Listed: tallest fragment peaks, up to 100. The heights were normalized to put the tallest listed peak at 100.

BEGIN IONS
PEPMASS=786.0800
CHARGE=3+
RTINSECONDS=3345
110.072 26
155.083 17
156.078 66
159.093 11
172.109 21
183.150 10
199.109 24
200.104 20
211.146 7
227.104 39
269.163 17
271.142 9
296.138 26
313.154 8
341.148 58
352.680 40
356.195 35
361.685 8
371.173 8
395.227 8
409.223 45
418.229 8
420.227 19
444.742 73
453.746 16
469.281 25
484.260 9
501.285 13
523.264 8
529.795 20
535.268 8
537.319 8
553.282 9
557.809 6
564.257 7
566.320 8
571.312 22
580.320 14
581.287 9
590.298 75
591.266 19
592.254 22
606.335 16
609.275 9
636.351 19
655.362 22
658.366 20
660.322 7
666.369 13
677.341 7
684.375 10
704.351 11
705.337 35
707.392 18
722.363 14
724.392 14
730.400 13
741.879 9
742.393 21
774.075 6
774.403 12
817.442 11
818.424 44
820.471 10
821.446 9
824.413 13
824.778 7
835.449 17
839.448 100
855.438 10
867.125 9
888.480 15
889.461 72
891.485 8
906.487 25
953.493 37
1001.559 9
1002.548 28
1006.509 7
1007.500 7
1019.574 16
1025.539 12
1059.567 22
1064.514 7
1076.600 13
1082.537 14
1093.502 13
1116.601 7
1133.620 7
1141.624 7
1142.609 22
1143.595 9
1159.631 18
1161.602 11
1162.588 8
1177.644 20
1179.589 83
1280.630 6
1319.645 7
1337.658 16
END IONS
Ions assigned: y(7) (839.448) | y(10) (1179.589) | y(10)^2+ (590.298) | b(10)-H2O^2+ (444.742) | b(10)-NH3 (889.461) | y(1) (156.078) | PEN internal (341.148) | b(9)-H2O^2+ (409.223) | b(9)-NH3 (818.424) | b(8)-H2O^2+ (352.680) | PE internal (227.104) | y(8) (953.493) | b(8)-NH3 (705.337) | y(3) (356.195) | b(11)-NH3 (1002.548) | immonium H (110.072) | b(7)-H2O^2+ (296.138) | b(10) (906.487) | y(4) (469.281) | TP internal (199.109) | b(7)-NH3 (592.254) | b(12)-NH3 (1059.567) | y(5) (655.362) | a(2) (172.109) | y(6) (742.393) | b(12)-H2O^2+ (529.795) | b(2) (200.104) | b(13) (1177.644) | b(7)-H2O (591.266) | y(7)^2+ (420.227) | b(13)-H2O (1159.631) | b(9) (835.449) | y(2) (269.163) | b(10)^2+ (453.746) | y(12) (1337.658) | b(11) (1019.574) | b(10)-H2O (888.480) | y(9) (1082.537) | b(13)-H2O^2+ (580.320) | b(8) (722.363) | b(12) (1076.600) | b(11)-H2O^2+ (501.285) | b(9)-H2O (817.442) | b(8)-H2O (704.351) | immonium W (159.093) | PSWLSL internal (684.375) | b(7) (609.275) | y(10)-H2O^2+ (581.287) | PSWL internal (484.260) | b(11)-H2O (1001.559) | b(3) (271.142) | PSW internal (371.173) | b(9)^2+ (418.229) | b(8)^2+ (361.685) | y(12)-H2O^2+ (660.322) | y(12)-H2O (1319.645) | y(11) (1280.630)
Likeliest peptide: QAAGSGHLLALGTPENPSWLSLH, confident, 99%
Modifications: none
Precursor mass error: +8.9 ppm
Protein: Sex hormone-binding globulin (SHBG, P04278)
Protein positions: 258-280

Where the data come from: Sample organism: Homo sapiens. Fragmentation type: HCD.